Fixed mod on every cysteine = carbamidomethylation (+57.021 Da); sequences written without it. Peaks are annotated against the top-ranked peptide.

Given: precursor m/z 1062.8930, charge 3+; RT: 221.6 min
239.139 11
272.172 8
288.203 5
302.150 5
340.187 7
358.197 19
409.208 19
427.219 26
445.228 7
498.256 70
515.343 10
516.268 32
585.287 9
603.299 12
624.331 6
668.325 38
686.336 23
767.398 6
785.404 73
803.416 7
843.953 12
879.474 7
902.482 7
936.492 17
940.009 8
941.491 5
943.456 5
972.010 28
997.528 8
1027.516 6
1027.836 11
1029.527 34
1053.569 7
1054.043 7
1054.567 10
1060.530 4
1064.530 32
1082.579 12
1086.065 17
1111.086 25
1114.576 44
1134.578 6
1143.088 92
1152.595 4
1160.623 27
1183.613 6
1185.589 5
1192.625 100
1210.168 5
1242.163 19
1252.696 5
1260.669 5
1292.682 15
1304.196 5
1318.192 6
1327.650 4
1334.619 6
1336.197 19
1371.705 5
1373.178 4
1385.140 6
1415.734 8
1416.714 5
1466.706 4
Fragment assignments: b2-H2O = 239.139, b3-H2O = 340.187, b3 = 358.197, b4-H2O = 427.219, b4 = 445.228, b5-H2O = 498.256, y4 = 515.343, b5 = 516.268, b6-H2O = 585.287, b6 = 603.299, y12²⁺ = 624.331, b7-H2O = 686.336, b8-H2O = 785.404, b8 = 803.416, y16²⁺ = 843.953, y17²⁺ = 879.474, b9 = 902.482, y18²⁺ = 936.492, y19-CH4SO²⁺ = 940.009, b10-H2O = 941.491, y19²⁺ = 972.010, y20-CH4SO²⁺ = 997.528, y20²⁺ = 1029.527, y22-CH4SO²⁺ = 1082.579, y21²⁺ = 1086.065, y23-CH4SO²⁺ = 1111.086, y22²⁺ = 1114.576, y23-NH3²⁺ = 1134.578, y23²⁺ = 1143.088, y11 = 1160.623, y24-H2O²⁺ = 1183.613, y24²⁺ = 1192.625, y25²⁺ = 1242.163, y26²⁺ = 1292.682, y27-CH4SO²⁺ = 1304.196, y27²⁺ = 1336.197, y28²⁺ = 1371.705
First choice: (ac)-TLTSASTVVGGLDANAPQTISGAAALM(ox)DALRR - probable, 90%
Modified residues: acetylation on the N-terminus and oxidation on M27 | Molecular formula: C133H228N40O48S | Calculated monoisotopic mass: 3185.6350 Da | Error: +6.9 ppm | Share of listed intensity explained: 78% | Bonds covered: 17 of 31 | Observed mass: 3185.657 Da | Order not shown by the fragments: T1-T3, P17-I20, G22-D28, A29-R32

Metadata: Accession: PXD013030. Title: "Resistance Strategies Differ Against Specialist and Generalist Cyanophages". Recorded for this sample: organism: Synechococcus; treatment: cyanophage infection. Proteins were digested with trypsin. How were the spectra acquired? On Q Exactive, using HCD.